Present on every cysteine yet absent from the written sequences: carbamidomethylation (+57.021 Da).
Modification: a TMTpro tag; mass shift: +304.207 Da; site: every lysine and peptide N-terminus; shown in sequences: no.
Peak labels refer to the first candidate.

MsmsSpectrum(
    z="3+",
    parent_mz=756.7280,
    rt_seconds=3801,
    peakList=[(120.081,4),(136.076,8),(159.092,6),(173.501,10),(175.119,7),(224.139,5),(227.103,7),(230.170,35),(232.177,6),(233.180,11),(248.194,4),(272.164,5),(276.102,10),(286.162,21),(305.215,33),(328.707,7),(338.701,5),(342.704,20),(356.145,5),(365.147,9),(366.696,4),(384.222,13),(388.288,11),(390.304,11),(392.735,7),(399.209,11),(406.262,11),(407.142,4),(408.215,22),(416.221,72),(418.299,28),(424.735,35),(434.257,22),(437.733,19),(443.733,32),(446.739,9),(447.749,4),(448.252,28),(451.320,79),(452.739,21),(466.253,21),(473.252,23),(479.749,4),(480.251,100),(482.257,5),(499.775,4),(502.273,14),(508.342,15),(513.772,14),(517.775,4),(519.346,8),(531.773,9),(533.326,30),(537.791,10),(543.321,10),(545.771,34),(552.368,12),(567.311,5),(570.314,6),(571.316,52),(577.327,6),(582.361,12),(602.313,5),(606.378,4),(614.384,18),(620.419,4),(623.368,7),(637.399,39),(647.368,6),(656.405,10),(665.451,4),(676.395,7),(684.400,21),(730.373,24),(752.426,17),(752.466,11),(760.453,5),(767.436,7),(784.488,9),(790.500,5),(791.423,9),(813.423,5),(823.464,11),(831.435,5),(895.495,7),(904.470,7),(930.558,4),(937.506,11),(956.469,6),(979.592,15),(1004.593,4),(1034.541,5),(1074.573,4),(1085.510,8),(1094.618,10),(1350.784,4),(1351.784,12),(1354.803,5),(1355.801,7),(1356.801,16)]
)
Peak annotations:
451.320	y1+
637.399	y2+
752.426	y3+
823.464	y4+
937.506	y5+
434.257	b1+
571.316	b2+
286.162	b2++
684.400	b3+
342.704	b3++
831.435	b4+
416.221	b4++
480.251	b5++
545.771	b6++
602.313	b7++
767.436	b4-CH4SO+
813.423	b4-H2O+
895.495	b5-CH4SO+
406.262	a1+
543.321	a2+
656.405	a3+
407.142	internal-M[Oxidation]QM
159.092	imm W
305.215	whole tag
Peptide: EHIM[Oxidation]QMLQNADWK [99%]
Modified residues: oxidation on M4 | Explained intensity: 42% | Neutral mass: 2267.162 Da

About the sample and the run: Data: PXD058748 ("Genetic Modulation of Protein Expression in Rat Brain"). Material from Rattus norvegicus was analysed. Conditions of this sample: material: whole brain. Proteolytic enzyme: trypsin. Fragmentation was carried out by HCD, with Orbitrap Fusion as the instrument.